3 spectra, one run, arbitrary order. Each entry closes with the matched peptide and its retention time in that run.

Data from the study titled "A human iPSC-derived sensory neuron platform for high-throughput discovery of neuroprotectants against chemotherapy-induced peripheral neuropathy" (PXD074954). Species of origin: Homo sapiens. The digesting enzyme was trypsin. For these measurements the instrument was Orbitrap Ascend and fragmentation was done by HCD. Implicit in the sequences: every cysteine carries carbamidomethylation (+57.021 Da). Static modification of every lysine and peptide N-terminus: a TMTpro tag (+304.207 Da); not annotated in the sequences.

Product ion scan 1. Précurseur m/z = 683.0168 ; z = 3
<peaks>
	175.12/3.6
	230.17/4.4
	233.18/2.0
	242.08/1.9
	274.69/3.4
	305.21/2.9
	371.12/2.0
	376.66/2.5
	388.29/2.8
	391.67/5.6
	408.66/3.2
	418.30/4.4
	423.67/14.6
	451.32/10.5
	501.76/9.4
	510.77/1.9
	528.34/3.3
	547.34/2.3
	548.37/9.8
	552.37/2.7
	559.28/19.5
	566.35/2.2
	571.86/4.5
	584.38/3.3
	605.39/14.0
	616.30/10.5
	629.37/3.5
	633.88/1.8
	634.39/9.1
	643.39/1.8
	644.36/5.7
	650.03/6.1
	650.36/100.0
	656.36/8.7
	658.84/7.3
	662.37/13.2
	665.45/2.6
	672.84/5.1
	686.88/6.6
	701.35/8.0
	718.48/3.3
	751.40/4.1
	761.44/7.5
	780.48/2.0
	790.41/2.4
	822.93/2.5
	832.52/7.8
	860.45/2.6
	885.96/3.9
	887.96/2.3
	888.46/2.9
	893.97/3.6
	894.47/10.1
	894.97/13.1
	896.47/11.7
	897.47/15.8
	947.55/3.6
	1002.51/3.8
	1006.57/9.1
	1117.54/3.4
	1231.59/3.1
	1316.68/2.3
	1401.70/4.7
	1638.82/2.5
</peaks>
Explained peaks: y1 at 451.32; y2 at 548.37; y2²⁺ at 274.69; y3 at 605.39; y4 at 718.48; y5 at 832.52; y6 at 947.55; b1 at 418.30; b6-H3PO4 at 1002.51; b6-H3PO4²⁺ at 501.76; b7-H3PO4 at 1117.54; b7-H3PO4²⁺ at 559.28; b8-H3PO4 at 1231.59; b8-H3PO4²⁺ at 616.30; b9-H3PO4²⁺ at 672.84; b10-H3PO4 at 1401.70; b10-H3PO4²⁺ at 701.35; prec-H3PO4³⁺ at 650.36; cleaved tag at 305.21
Proposed sequence: LS[+79.9663]RDEDDNLGPK - 99%
Elution time: 47.7 minutes

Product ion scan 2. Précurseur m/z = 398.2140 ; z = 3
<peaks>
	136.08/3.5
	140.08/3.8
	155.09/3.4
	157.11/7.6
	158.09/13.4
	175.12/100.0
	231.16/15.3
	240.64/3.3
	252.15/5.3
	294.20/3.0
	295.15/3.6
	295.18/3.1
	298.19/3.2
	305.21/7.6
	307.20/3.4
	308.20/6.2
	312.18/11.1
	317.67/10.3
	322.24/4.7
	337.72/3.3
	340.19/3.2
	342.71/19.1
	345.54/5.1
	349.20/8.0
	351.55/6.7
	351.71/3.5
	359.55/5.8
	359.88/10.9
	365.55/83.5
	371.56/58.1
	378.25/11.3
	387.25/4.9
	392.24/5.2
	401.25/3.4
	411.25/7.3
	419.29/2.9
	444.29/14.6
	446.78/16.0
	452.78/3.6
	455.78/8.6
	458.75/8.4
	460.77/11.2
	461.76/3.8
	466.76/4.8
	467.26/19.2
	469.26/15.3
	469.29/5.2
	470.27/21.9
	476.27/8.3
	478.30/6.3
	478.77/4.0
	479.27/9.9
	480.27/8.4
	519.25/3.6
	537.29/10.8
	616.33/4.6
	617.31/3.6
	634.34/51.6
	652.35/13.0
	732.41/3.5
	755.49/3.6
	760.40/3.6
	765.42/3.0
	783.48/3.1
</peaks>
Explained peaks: y1 at 175.12; y2 at 312.18; y3 at 411.25; b1²⁺ at 231.16; b3²⁺ at 308.20; y1-H2O at 157.11; y1-NH3 at 158.09; y2-NH3 at 295.15; y4-H3PO4 at 480.27; y4-H3PO4²⁺ at 240.64; y5-H3PO4 at 537.29; y6-H3PO4 at 634.34; y6-H3PO4²⁺ at 317.67; b4-H3PO4²⁺ at 342.71; b5-H3PO4 at 783.48; b5-H3PO4²⁺ at 392.24; b6-H3PO4²⁺ at 460.77; prec-H3PO4³⁺ at 365.55; cleaved tag at 305.21
Proposed sequence: RPGS[+79.9663]VHR - 99%
Elution time: 21.2 minutes

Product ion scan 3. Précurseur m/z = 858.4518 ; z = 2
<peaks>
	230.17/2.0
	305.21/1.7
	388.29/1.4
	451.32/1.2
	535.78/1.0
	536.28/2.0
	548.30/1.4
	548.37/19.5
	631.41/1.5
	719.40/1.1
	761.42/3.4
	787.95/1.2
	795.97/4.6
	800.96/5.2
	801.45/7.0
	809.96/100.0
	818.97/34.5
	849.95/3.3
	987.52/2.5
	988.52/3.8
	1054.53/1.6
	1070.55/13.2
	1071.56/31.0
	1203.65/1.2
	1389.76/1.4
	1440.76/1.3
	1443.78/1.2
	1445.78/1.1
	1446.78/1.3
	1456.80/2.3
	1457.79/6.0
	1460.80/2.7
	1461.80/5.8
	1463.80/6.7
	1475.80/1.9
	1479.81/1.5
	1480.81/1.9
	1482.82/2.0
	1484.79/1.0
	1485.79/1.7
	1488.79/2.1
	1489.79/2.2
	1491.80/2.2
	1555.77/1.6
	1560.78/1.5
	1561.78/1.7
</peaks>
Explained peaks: y1 at 451.32; y2 at 548.37; b2 at 548.30; b4 at 761.42; b6 at 987.52; y3-H3PO4 at 631.41; b7-H3PO4 at 1070.55; b7-H3PO4²⁺ at 535.78; cleaved tag at 305.21
Proposed sequence: NEGRPET[+79.9663]PK - 99%
Elution time: 30.4 minutes